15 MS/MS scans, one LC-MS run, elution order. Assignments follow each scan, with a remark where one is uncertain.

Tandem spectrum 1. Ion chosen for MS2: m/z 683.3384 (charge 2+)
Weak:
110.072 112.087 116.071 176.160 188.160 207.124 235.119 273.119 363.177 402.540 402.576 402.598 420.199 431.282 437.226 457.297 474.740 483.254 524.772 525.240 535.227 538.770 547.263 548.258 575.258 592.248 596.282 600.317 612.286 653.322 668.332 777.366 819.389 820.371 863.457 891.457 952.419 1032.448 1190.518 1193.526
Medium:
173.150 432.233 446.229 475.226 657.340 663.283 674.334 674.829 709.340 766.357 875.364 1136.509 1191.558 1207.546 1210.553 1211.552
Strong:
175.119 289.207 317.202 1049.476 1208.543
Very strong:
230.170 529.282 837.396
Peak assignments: y8 = 837.40, cleaved tag = 230.17, b3 = 529.28, b1 = 317.20, y1 = 175.12, y10 = 1049.48, a1 = 289.21, b5 = 657.34, b10 = 1191.56, precursor-NH3++ = 674.83, precursor-H2O++ = 674.33, y7 = 766.36, y6 = 709.34, b7++ = 446.23, y4 = 475.23, b4 = 600.32, b10++ = 596.28, b8++ = 474.74, y9 = 952.42, a7 = 863.46, y10++ = 525.24, b7 = 891.46, y8-NH3 = 820.37, b7-H2O++ = 437.23, b9++ = 538.77, y2-NH3 = 273.12, internal PH-CO = 207.12, Imm-H = 110.07, internal PH = 235.12, internal PHGQD = 535.23, Imm-R-NH3 = 112.09, internal PHGQ = 420.20, internal AGPH = 363.18, y8-H2O = 819.39, y5 = 612.29, y10-NH3 = 1032.45, internal PDAGPH = 575.26
Best candidate: [TMT6plex]-SPDAGPHGQDR [99%]
Monoisotopic mass: 1364.6636 Da
Precursor mass error: -1.0 ppm
Measured neutral mass: 1364.662 Da
Specificity: one end was not made by the enzyme

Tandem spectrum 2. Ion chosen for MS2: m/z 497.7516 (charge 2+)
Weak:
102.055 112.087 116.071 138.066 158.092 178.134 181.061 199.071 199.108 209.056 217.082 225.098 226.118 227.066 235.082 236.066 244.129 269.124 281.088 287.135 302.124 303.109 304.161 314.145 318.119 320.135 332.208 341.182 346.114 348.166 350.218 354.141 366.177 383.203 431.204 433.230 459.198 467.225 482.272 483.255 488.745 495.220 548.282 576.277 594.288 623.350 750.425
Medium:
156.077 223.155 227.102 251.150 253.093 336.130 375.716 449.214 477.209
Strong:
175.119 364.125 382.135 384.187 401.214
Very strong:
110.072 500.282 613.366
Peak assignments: Imm-H = 110.07, y4 = 500.28, y5 = 613.37, y3 = 401.21, y1 = 175.12, b3-H2O = 364.13, b3 = 382.14, y3-NH3 = 384.19, internal HL-CO = 223.16, internal HL = 251.15, internal DH = 253.09, y6++ = 375.72, b4-H2O = 477.21, internal PE = 227.10, internal DHL = 366.18, b4 = 495.22, y6 = 750.43, y1-NH3 = 158.09, y4-NH3 = 483.26, internal DH-CO = 225.10, Imm-R-NH3 = 112.09, internal PE-CO = 199.11, a4 = 467.23, internal HLV = 350.22, y3-H2O = 383.20, y2-NH3 = 287.14, y2 = 304.16, b5-H2O = 576.28, b2-H2O = 227.07, precursor-H2O++ = 488.75, b5 = 594.29, y7++ = 433.23, a1 = 102.06, a3 = 354.14, y4-H2O = 482.27, a2 = 217.08
Best candidate: EDHLVPER [99%]
Monoisotopic mass: 993.4880 Da
Precursor mass error: +0.7 ppm
Measured neutral mass: 993.489 Da

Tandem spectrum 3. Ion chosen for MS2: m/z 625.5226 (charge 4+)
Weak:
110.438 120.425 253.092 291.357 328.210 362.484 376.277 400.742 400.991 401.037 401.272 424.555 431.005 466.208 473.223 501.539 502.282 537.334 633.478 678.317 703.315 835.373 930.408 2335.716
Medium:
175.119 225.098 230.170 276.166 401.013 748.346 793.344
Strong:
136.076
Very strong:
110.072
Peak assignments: Imm-H = 110.07, Imm-Y = 136.08, y2 = 276.17, y6 = 793.34, cleaved tag = 230.17, b5 = 748.35, y1 = 175.12, internal SH = 225.10, y5 = 678.32, b3 = 502.28, b6 = 835.37, y7 = 930.41, internal HD = 253.09
Best candidate: [TMT6plex]-GSQMDSHSSGSNYHDSWETR selected as M+2 [90%]
Monoisotopic mass: 2496.0563 Da
Measured neutral mass: 2498.061 Da (M+2 peak)

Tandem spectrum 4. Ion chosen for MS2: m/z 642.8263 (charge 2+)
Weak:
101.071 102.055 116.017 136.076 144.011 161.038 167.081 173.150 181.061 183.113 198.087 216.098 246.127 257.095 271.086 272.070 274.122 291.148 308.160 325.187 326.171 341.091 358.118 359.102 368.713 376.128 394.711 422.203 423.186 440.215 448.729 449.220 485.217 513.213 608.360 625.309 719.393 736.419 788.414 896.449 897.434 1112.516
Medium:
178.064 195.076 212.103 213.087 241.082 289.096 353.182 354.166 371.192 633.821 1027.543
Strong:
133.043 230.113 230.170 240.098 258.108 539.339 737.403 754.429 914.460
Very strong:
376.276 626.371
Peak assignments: y3 = 626.37, y1 = 376.28, y2 = 539.34, b2-H2O = 240.10, b2 = 258.11, y5 = 914.46, Imm-C(cam) = 133.04, y4 = 754.43, a2 = 230.11, cleaved tag = 230.17, y4-NH3 = 737.40, y6 = 1027.54, b2-NH3 = 241.08, internal C[Carbamidomethyl]Q = 289.10, b3 = 371.19, b3-H2O = 353.18, precursor-H2O++ = 633.82, b3-NH3 = 354.17, a1 = 101.07, y4-H2O = 736.42, internal IC[Carbamidomethyl] = 274.12, Imm-Y = 136.08, y5-NH3 = 897.43, y5-NH3++ = 449.22, internal C[Carbamidomethyl]QS = 376.13, y3-H2O = 608.36, y4-H2O++ = 368.71, internal QS-H2O = 198.09, b4-H2O = 513.21, internal C[Carbamidomethyl]QS-H2O = 358.12, internal IC[Carbamidomethyl]-CO = 246.13, Imm-E = 102.06, y5-H2O = 896.45, internal QS = 216.10, y5-H2O++ = 448.73
Best candidate: QEIC[Carbamidomethyl]QSYK[TMT6plex] [99%]
Monoisotopic mass: 1283.6383 Da
Precursor mass error: -0.2 ppm
Measured neutral mass: 1283.638 Da

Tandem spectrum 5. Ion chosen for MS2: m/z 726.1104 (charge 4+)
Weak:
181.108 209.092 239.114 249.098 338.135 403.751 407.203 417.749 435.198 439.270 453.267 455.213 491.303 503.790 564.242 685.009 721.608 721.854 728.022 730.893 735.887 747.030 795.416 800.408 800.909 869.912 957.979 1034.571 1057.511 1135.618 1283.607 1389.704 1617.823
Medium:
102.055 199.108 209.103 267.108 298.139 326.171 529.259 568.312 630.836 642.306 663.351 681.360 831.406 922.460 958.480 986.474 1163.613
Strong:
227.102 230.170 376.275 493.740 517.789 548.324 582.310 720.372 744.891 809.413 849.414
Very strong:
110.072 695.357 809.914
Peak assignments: Imm-H = 110.07, b8++ = 695.36, b10++ M+1 = 809.91, b6++ = 582.31, b10++ = 809.41, y5 = 720.37, y6 = 849.41, internal EP = 227.10, y1 = 376.28, y3 = 548.32, b9++ = 744.89, b5++ = 517.79, y7++ = 493.74, cleaved tag = 230.17, b6 = 1163.61, internal PEA = 298.14, internal EP-CO = 199.11, y10++ = 642.31, internal AH = 209.10, b12++ = 922.46, y7 = 986.47, internal HE = 267.11, b7++ = 630.84, Imm-E = 102.06, y8++ = 529.26, y6-H2O = 831.41, internal PEV = 326.17, b13++ M+1 = 958.48, y4 = 663.35, precursor-NH3++++ = 721.61, internal EPEV = 455.21, b4++ = 453.27, b5 = 1034.57, internal AH-CO = 181.11, b10 = 1617.82, b8 = 1389.70, b13++ = 957.98, precursor-NH3++++ M+1 = 721.85, b10-H2O++ M+1 = 800.91, y10 = 1283.61, b3++ = 417.75, internal HE-CO = 239.11, internal EP-H2O = 209.09, b10-H2O++ = 800.41, y8 = 1057.51, a6 = 1135.62, internal PEAHE = 564.24, y2 = 491.30, b9-H2O++ = 735.89, internal HE-H2O = 249.10, internal PEAH = 435.20
Best candidate: [TMT6plex]-K[TMT6plex]SC[Carbamidomethyl]AEEPEVEPEAHEGDGDK[TMT6plex] selected as M+1 [99%]
Monoisotopic mass: 2899.4114 Da
Measured neutral mass: 2900.412 Da (M+1 peak)

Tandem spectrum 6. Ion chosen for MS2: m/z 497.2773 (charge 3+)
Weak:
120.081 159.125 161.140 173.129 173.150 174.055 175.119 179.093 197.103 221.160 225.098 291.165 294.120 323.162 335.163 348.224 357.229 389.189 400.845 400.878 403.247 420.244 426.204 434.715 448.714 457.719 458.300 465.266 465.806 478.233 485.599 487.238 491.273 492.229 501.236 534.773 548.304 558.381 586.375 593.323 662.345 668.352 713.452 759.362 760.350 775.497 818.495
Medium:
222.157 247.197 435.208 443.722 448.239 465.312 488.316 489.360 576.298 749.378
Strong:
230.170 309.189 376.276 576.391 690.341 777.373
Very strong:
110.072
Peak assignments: Imm-H = 110.07, y3 = 576.39, y1 = 376.28, b3 = 690.34, cleaved tag = 230.17, b4 = 777.37, y2 = 489.36, a4 = 749.38, b2 = 576.30, b1 = 448.24, a3 = 662.35, internal SH = 225.10, b4-H2O = 759.36, b6-H2O++ = 492.23, precursor-H2O+++ = 491.27, a1 = 420.24, y4 = 713.45, internal SH-CO = 197.10, y4-H2O++ = 348.22, a2 = 548.30, b6++ = 501.24, b5++ = 457.72, y4++ = 357.23, y3-H2O = 558.38, b5-H2O++ = 448.71, b4-NH3 = 760.35
Best candidate: [TMT6plex]-W[Dioxidation]QNSHSIK[TMT6plex] [90%]
Monoisotopic mass: 1488.8091 Da
Precursor mass error: +0.7 ppm
Measured neutral mass: 1488.810 Da

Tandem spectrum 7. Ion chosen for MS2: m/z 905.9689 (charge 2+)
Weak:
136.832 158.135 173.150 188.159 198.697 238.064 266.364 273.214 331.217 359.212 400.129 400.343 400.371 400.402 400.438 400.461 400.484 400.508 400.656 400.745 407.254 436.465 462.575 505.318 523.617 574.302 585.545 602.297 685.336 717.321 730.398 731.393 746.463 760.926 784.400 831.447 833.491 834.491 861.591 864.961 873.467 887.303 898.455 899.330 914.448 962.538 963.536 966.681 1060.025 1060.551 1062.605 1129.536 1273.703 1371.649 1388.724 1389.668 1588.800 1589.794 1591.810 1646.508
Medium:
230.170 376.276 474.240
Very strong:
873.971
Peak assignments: precursor-CH4SO++ M+1 = 873.97, cleaved tag = 230.17, b2 = 474.24, y1 = 376.28, b1 = 359.21, y5 M+1 = 834.49, y5 = 833.49, y2 = 505.32, b3 = 602.30, y6 M+1 = 963.54, a1 = 331.22, b5-CH4SO = 784.40, a3 = 574.30, b4-CH4SO = 685.34, precursor-CH4SO++ = 873.47, y6 = 962.54, y4 = 746.46
Best candidate: [TMT6plex]-EDQM[Oxidation]VESQLEK[TMT6plex] selected as M+1 [99%]
Monoisotopic mass: 1808.9232 Da
Measured neutral mass: 1809.923 Da (M+1 peak)

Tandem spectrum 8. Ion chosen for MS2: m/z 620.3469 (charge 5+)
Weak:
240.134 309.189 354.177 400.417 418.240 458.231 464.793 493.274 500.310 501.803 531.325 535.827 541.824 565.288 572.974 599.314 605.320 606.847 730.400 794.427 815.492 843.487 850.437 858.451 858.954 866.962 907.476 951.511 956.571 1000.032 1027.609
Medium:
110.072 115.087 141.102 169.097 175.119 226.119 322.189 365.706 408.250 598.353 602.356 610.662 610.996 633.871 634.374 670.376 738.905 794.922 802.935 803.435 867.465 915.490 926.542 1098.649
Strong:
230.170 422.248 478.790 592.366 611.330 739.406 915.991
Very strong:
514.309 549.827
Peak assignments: b8++ = 514.31, b9++ = 549.83, b7++ = 478.79, y17++ M+1 = 915.99, cleaved tag = 230.17, y14++ M+1 = 739.41, b6++ = 422.25, y17+++ M+2 = 611.33, y15++ M+1 = 803.44, internal PQ = 226.12, y17+++ M+1 = 611.00, y1 = 175.12, y14++ = 738.91, b11++ M+1 = 634.37, Imm-H = 110.07, internal AP-CO = 141.10, b11++ = 633.87, y10 = 926.54, y13++ = 670.38, y17++ = 915.49, b5++ = 365.71, y16++ M+1 = 867.47, internal AP = 169.10, y6 = 602.36, y15++ = 802.94, b9 = 1098.65, b4++ = 322.19, y15-NH3++ M+1 = 794.92, b10++ = 598.35, y17+++ = 610.66, y4 = 418.24, internal PQQ = 354.18, y16++ = 866.96, y16-NH3++ M+1 = 858.95, b6 = 843.49, y5 = 531.33, y15-NH3++ = 794.43, y16-NH3++ = 858.45, b7 = 956.57, a6 = 815.49, y11++ = 541.82, b8 = 1027.61, b5 = 730.40, internal AAP = 240.13
Best candidate: [TMT6plex]-RGAESILAAPAPQQHQERPGAVAIGSVR selected as M+2 [98%]
Monoisotopic mass: 3094.6951 Da
Measured neutral mass: 3096.698 Da (M+2 peak)

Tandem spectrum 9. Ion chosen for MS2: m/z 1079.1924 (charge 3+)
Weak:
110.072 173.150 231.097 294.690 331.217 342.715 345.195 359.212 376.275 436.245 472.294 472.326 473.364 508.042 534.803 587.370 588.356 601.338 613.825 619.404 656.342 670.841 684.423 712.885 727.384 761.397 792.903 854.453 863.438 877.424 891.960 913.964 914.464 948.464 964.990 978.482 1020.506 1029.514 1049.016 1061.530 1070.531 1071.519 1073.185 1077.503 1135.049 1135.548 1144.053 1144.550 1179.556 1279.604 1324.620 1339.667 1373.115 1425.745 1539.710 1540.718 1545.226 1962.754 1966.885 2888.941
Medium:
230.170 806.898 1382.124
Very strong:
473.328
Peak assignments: y2 = 473.33, cleaved tag = 230.17, y21++ = 1382.12, b11++ = 806.90, y1 = 376.28, b1 = 359.21, b14++ = 978.48, b17++ M+1 = 1144.55, precursor-NH3+++ = 1073.19, y5 = 877.42, b12++ = 863.44, b13++ M+1 = 914.46, b17-NH3++ = 1135.55, b3 = 601.34, b16-H2O++ = 1070.53, a1 = 331.22, y3 = 588.36, y6 = 948.46, b5-NH3 = 854.45, b15-NH3++ = 1020.51, y7 = 1077.50, internal TE = 231.10, y9 = 1279.60, b5++ = 436.25, b9 = 1339.67, b2 = 472.29, b21-NH3++ = 1373.12, b17++ = 1144.05, b13++ = 913.96, b17-H2O++ = 1135.05
Best candidate: [TMT6plex]-ELENRPQENIC[Carbamidomethyl]ITETTEAC[Carbamidomethyl]EDPK[TMT6plex] selected as M+1 [99%]
Monoisotopic mass: 3233.5586 Da
Measured neutral mass: 3234.555 Da (M+1 peak)

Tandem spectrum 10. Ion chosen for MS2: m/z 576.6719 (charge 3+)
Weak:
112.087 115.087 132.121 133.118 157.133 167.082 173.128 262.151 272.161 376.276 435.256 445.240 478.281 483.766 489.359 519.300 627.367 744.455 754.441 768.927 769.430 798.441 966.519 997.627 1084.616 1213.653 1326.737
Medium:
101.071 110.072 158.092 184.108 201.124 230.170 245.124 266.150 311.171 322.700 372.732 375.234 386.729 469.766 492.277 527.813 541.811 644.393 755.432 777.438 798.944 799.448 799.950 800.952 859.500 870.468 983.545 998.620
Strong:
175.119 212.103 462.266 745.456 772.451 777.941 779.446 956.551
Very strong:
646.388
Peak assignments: -
Best candidate: not identified
Measured neutral mass: 1726.994 Da

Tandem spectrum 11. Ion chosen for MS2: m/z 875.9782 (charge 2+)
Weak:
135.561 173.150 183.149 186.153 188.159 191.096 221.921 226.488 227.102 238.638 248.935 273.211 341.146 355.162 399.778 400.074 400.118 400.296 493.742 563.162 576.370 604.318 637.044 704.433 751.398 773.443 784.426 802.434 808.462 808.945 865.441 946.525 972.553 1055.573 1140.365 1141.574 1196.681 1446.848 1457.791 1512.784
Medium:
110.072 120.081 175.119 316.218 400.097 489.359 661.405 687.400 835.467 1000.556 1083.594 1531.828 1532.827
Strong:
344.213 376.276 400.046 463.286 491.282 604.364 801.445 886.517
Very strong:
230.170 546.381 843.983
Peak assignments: precursor-CH4SO++ = 843.98, y3 = 546.38, cleaved tag = 230.17, y1 = 376.28, y6 = 886.52, b1 = 344.21, a2 = 463.29, b2 = 491.28, b5-CH4SO = 801.45, b3 = 604.36, b4-CH4SO = 687.40, a1 = 316.22, y2 = 489.36, y8-CH4SO = 1083.59, y7 = 1000.56, y4 = 661.41, Imm-F = 120.08, b8-CH4SO = 1141.57, y9-CH4SO = 1196.68, b4 = 751.40, a3 = 576.37, internal PQN[Deamidated] = 341.15, b5 = 865.44
Best candidate: [TMT6plex]-NFLM[Oxidation]NPQN[Deamidated]GLK[TMT6plex] [99%]
Monoisotopic mass: 1749.9489 Da
Precursor mass error: -4.0 ppm
Measured neutral mass: 1749.942 Da

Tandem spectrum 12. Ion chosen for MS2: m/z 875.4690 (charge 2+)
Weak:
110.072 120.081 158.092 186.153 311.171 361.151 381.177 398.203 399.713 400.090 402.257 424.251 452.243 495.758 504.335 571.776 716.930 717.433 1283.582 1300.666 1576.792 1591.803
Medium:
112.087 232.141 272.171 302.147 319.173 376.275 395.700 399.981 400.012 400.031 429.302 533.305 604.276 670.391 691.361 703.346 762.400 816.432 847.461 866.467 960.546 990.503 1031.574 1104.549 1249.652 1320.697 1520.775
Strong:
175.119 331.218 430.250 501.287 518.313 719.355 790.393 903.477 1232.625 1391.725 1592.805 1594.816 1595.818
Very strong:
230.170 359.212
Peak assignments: cleaved tag = 230.17, b1 = 359.21, b5 = 790.39, y11-NH3 = 1232.63, y13 = 1391.73, y1 = 175.12, b4 = 719.36, b2 = 430.25, a1 = 331.22, b6 = 903.48, b3 = 501.29, y8 = 847.46, precursor-H2O++ = 866.47, y11 = 1249.65, y12 = 1320.70, y9 = 960.55, b8 = 1104.55, a4 = 691.36, a5 = 762.40, y3-NH3 = 302.15, y3 = 319.17, y2 = 232.14, y5 = 533.31, Imm-R-NH3 = 112.09, b7 = 990.50, y10 = 1031.57, y1-NH3 = 158.09, b10-H2O = 1300.67, internal AAW[Dioxidation] = 361.15, a2 = 402.26
Best candidate: [TMT6plex]-EAAW[Dioxidation]AISNLTISGR [90%]
Monoisotopic mass: 1748.9260 Da
Precursor mass error: -1.5 ppm
Measured neutral mass: 1748.923 Da

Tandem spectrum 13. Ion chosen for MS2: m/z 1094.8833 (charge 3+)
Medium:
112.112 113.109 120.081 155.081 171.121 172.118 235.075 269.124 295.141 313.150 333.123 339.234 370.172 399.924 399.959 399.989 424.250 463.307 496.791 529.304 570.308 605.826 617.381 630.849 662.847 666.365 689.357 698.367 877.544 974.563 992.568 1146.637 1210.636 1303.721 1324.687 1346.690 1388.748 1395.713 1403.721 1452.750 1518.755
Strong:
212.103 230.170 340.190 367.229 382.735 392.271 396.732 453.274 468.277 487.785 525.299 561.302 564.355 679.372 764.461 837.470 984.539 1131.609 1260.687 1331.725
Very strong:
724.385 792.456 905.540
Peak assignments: -
Best candidate: not identified
Measured neutral mass: 3281.628 Da

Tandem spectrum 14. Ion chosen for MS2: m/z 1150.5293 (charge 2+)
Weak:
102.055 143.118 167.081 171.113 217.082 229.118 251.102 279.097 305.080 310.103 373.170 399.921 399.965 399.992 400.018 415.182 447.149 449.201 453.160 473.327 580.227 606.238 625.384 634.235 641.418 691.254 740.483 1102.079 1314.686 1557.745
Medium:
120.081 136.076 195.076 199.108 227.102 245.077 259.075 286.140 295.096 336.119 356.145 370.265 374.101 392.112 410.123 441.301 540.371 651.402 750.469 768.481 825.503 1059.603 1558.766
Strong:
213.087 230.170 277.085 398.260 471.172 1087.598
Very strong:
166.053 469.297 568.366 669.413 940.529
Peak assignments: b8 = 940.53, y1 = 166.05, b3 = 469.30, b4 = 568.37, b5 = 669.41, y2-H2O = 277.09, b9 = 1087.60, internal PEED = 471.17, b2 = 398.26, cleaved tag = 230.17, b6 = 768.48, Imm-Y = 136.08, b6-H2O = 750.47, internal PE = 227.10, internal PEE = 356.15, internal ED = 245.08, Imm-F = 120.08, b5-H2O = 651.40, a9 = 1059.60, y2 = 295.10, y3-H2O = 392.11, b7 = 825.50, a2 = 370.27, internal PE-CO = 199.11, y3 = 410.12, internal GLD = 286.14, a4 = 540.37, a3 = 441.30, internal DYG = 336.12, internal AV-CO = 143.12, internal AV = 171.11, a6 = 740.48, internal DY-CO = 251.10, internal PEEDYG = 691.25, internal PEEDY = 634.24, internal ED-CO = 217.08, internal LD = 229.12, internal GLDE = 415.18, internal DYGL = 449.20, Imm-E = 102.06, a5 = 641.42, y5 = 580.23, internal TVGD = 373.17, internal DY = 279.10
Best candidate: [TMT6plex]-PAAVTVGDFPEEDYGLDEM[Oxidation] [99%]
Monoisotopic mass: 2299.0405 Da
Precursor mass error: +1.5 ppm
Measured neutral mass: 2299.044 Da

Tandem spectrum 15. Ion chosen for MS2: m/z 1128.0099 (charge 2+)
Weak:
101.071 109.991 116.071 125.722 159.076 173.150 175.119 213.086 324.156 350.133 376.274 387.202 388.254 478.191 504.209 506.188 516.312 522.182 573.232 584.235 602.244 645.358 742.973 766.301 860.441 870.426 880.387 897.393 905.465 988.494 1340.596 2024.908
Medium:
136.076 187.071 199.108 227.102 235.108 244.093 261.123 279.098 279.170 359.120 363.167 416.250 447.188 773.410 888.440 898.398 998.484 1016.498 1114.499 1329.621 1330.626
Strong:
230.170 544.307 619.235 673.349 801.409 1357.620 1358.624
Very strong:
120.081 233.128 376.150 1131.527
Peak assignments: internal PYD = 376.15, b7 = 1131.53, Imm-F = 120.08, internal PY-CO = 233.13, internal PYDAGD = 619.24, b9 M+1 = 1358.62, cleaved tag = 230.17, b4 = 801.41, b3 = 673.35, b9 = 1357.62, b2 = 544.31, b6 = 1016.50, b1 = 416.25, internal PE = 227.10, b5 = 888.44, internal PY = 261.12, internal QD = 244.09, internal PYDA = 447.19, internal DAGD = 359.12, a9 M+1 = 1330.63, y2 = 279.17, Imm-Y = 136.08, a9 = 1329.62, b7-NH3 = 1114.50, internal DA = 187.07, a4 = 773.41, internal YD = 279.10, internal PE-CO = 199.11, b6-H2O = 998.48, y8 M+1 = 898.40, a1 = 388.25, a3 = 645.36, internal PYDAG = 504.21, a5 = 860.44, y8 = 897.39, b9-NH3 = 1340.60, a2 = 516.31, b5-H2O = 870.43, internal DA-CO = 159.08, Imm-Q = 101.07, internal PEPYD = 602.24, internal YDA = 350.13, internal PEP = 324.16, internal DP = 213.09
Best candidate: [TMT6plex]-WQEQSQDPEPYDAGDFL selected as M+1 [99%]
Monoisotopic mass: 2253.0065 Da
Measured neutral mass: 2254.005 Da (M+1 peak)

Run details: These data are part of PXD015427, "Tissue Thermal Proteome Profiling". Species sampled: Rattus norvegicus. The digest was prepared with trypsin. Instrument = Q Exactive; fragmentation = HCD.